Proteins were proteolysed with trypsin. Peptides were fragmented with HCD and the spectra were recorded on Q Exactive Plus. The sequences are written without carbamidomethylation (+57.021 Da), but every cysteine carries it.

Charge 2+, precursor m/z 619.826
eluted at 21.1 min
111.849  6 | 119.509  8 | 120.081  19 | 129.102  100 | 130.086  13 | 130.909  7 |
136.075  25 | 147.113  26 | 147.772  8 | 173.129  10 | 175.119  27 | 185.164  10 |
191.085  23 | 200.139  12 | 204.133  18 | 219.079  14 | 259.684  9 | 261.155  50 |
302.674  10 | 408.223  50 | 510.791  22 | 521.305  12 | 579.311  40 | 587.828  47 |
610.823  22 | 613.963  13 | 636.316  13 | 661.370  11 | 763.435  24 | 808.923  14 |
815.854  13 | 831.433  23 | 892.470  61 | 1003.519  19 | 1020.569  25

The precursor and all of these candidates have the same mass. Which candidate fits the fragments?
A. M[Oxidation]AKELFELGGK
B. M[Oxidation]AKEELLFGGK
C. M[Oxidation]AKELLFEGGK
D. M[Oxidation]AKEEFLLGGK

M[Oxidation]AKEELLFGGK, candidate B. Matched b and y ions stand at 8 for A, 11 for B, 8 for C and 8 for D.

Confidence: firm, 99%
Assignments: y1 at 147.113, y2 at 204.133, y3 at 261.155, y4 at 408.223, y5 at 521.305, y7 at 763.435, y8 at 892.470, y9 at 1020.569, y9^2 at 510.791, b2 at 219.079, b7 at 831.433, y1-H2O at 129.102, y1-NH3 at 130.086, a2 at 191.085, prec-CH4SO^2 at 587.828, prec-H2O^2 at 610.823, internal AK at 200.139, imm(F) at 120.081